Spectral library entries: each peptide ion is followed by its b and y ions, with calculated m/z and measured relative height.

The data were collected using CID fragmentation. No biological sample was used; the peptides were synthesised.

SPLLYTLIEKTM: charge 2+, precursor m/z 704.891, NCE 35
251.106 ... 280 [y2+]; 298.176 ... 170 [b3+]; 379.201 ... 70 [y3+];
411.260 ... 80 [b4+]; 508.244 ... 190 [y4+]; 556.307 ... 120 [y9++];
574.324 ... 140 [b5+]; 579.842 ... 150 [b10++]; 621.328 ... 880 [y5+];
630.366 ... 1000 [b11++]; 661.375 ... 330 [y11++]; 675.371 ... 160 [b6+];
734.412 ... 110 [y6+]; 788.455 ... 50 [b7+]; 835.459 ... 250 [y7+];
901.539 ... 270 [b8+]; 998.523 ... 330 [y8+]; 1030.582 ... 230 [b9+];
1111.607 ... 60 [y9+]; 1158.677 ... 530 [b10+]; 1259.725 ... 140 [b11+]

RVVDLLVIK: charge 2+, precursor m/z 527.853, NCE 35
260.197 ... 240 [y2+]; 348.724 ... 40 [b6++]; 359.265 ... 80 [y3+];
398.258 ... 60 [b7++]; 470.272 ... 560 [b4+]; 472.349 ... 30 [y4+];
583.356 ... 100 [b5+]; 585.433 ... 450 [y5+]; 696.440 ... 460 [b6+];
700.460 ... 10 [y6+]; 795.509 ... 1000 [b7+]; 799.529 ... 20 [y7+];
898.597 ... 30 [y8+]; 908.593 ... 440 [b8+]

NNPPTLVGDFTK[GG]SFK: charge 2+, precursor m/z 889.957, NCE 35
381.213 ... 10 [y3+]; 637.330 ... 10 [b6+]; 724.399 ... 10 [y5+];
736.399 ... 30 [b7+]; 775.914 ... 1000 [y13++]; 832.936 ... 30 [y14++];
871.467 ... 40 [y6+]; 986.494 ... 10 [y7+]; 1043.516 ... 100 [y8+];
1142.584 ... 40 [y9+]; 1255.668 ... 10 [y10+]; 1453.769 ... 30 [y12+];
1550.821 ... 20 [y13+]

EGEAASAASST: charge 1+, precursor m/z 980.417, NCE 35
365.167 ... 32 [y4+]; 436.204 ... 32 [y5+]; 458.188 ... 16 [b5+];
523.236 ... 226 [y6+]; 545.220 ... 81 [b6+]; 594.273 ... 48 [y7+];
616.257 ... 419 [b7+]; 665.310 ... 81 [y8+]; 687.294 ... 1000 [b8+];
774.326 ... 742 [b9+]; 794.353 ... 32 [y9+]; 861.358 ... 645 [b10+]

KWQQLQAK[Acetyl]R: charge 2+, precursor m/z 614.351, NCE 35
175.119 ... 40 [y1+]; 315.182 ... 180 [b2+]; 345.224 ... 80 [y2+];
416.262 ... 260 [y3+]; 443.240 ... 110 [b3+]; 457.264 ... 20 [y7++];
527.296 ... 50 [b8++]; 544.320 ... 410 [y4+]; 550.304 ... 420 [y8++];
571.299 ... 30 [b4+]; 657.404 ... 460 [y5+]; 684.383 ... 70 [b5+];
785.463 ... 700 [y6+]; 812.441 ... 70 [b6+]; 883.478 ... 50 [b7+];
913.521 ... 1000 [y7+]; 1053.584 ... 180 [b8+]; 1099.601 ... 720 [y8+]

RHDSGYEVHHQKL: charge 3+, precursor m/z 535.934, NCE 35
248.617 ... 21 [b4++]; 260.197 ... 104 [y2+]; 263.161 ... 42 [y4++];
277.128 ... 42 [b5++]; 294.167 ... 21 [b2+]; 331.690 ... 167 [y5++];
358.659 ... 62 [b6++]; 381.224 ... 167 [y6++]; 388.255 ... 104 [y3+];
409.194 ... 188 [b3+]; 423.180 ... 417 [b7++]; 445.746 ... 42 [y7++];
472.715 ... 104 [b8++]; 496.226 ... 62 [b4+]; 525.314 ... 313 [y4+];
527.277 ... 1000 [y8++]; 541.244 ... 83 [b9++]; 553.248 ... 188 [b5+];
555.788 ... 42 [y9++]; 599.304 ... 208 [y10++]; 609.774 ... 396 [b10++];
656.818 ... 83 [y11++]; 662.373 ... 208 [y5+]; 673.803 ... 250 [b11++];
716.311 ... 146 [b6+]; 725.347 ... 125 [y12++]; 737.850 ... 167 [b12++];
761.442 ... 104 [y6+]; 845.354 ... 313 [b7+]; 890.484 ... 42 [y7+];
944.422 ... 208 [b8+]; 1081.481 ... 125 [b9+]

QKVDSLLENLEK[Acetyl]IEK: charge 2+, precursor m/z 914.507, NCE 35
276.155 ... 70 [y2+]; 356.229 ... 100 [b3+]; 389.239 ... 180 [y3+];
471.256 ... 70 [b4+]; 522.782 ... 20 [y8++]; 558.288 ... 30 [b5+];
559.345 ... 450 [y4+]; 635.338 ... 30 [b11++]; 635.866 ... 130 [y10++];
671.372 ... 90 [b6+]; 688.388 ... 350 [y5+]; 720.391 ... 30 [b12++];
736.896 ... 10 [y12++]; 776.933 ... 50 [b13++]; 784.456 ... 150 [b7+];
786.430 ... 40 [y13++]; 801.472 ... 230 [y6+]; 841.454 ... 250 [b14++];
850.477 ... 130 [y14++]; 915.515 ... 80 [y7+]; 1027.542 ... 90 [b9+];
1044.557 ... 900 [y8+]; 1140.626 ... 110 [b10+]; 1157.641 ... 1000 [y9+];
1269.668 ... 130 [b11+]; 1270.725 ... 360 [y10+]; 1357.757 ... 660 [y11+];
1439.774 ... 100 [b12+]; 1472.784 ... 370 [y12+]; 1552.858 ... 80 [b13+];
1571.853 ... 300 [y13+]; 1681.901 ... 20 [b14+]

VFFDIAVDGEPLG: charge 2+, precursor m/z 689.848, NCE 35
286.176 ... 170 [y3+]; 472.240 ... 20 [y5+]; 509.239 ... 40 [b4+];
587.267 ... 980 [y6+]; 622.324 ... 160 [b5+]; 693.361 ... 10 [b6+];
757.373 ... 200 [y8+]; 792.429 ... 1000 [b7+]; 870.457 ... 70 [y9+];
907.456 ... 60 [b8+]; 964.477 ... 20 [b9+]; 985.484 ... 20 [y10+];
1093.520 ... 150 [b10+]; 1190.573 ... 20 [b11+]

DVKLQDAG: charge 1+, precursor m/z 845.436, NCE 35
343.198 ... 80 [b3+]; 390.162 ... 40 [y4+]; 456.282 ... 470 [b4+];
503.246 ... 140 [y5+]; 584.340 ... 550 [b5+]; 631.341 ... 420 [y6+];
699.367 ... 1000 [b6+]; 730.409 ... 660 [y7+]; 770.404 ... 750 [b7+]

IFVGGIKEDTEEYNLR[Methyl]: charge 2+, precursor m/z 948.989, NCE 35
302.219 ... 20 [y2+]; 360.228 ... 20 [b3+]; 416.262 ... 40 [y3+];
417.250 ... 10 [b4+]; 474.271 ... 110 [b5+]; 579.325 ... 200 [y4+];
587.355 ... 90 [b6+]; 655.815 ... 190 [y10++]; 659.830 ... 10 [b12++];
708.367 ... 220 [y5+]; 712.357 ... 70 [y11++]; 715.450 ... 60 [b7+];
741.362 ... 130 [b13++]; 769.378 ... 480 [y13++]; 798.383 ... 20 [b14++];
818.912 ... 740 [y14++]; 837.410 ... 120 [y6+]; 844.493 ... 130 [b8+];
854.925 ... 30 [b15++]; 892.447 ... 290 [y15++]; 938.458 ... 440 [y7+];
959.520 ... 120 [b9+]; 1053.485 ... 570 [y8+]; 1060.567 ... 30 [b10+];
1182.527 ... 990 [y9+]; 1189.610 ... 80 [b11+]; 1310.622 ... 1000 [y10+];
1318.652 ... 100 [b12+]; 1423.706 ... 80 [y11+]; 1480.728 ... 100 [y12+];
1481.716 ... 50 [b13+]; 1537.749 ... 250 [y13+]; 1595.759 ... 20 [b14+];
1636.818 ... 70 [y14+]; 1708.843 ... 50 [b15+]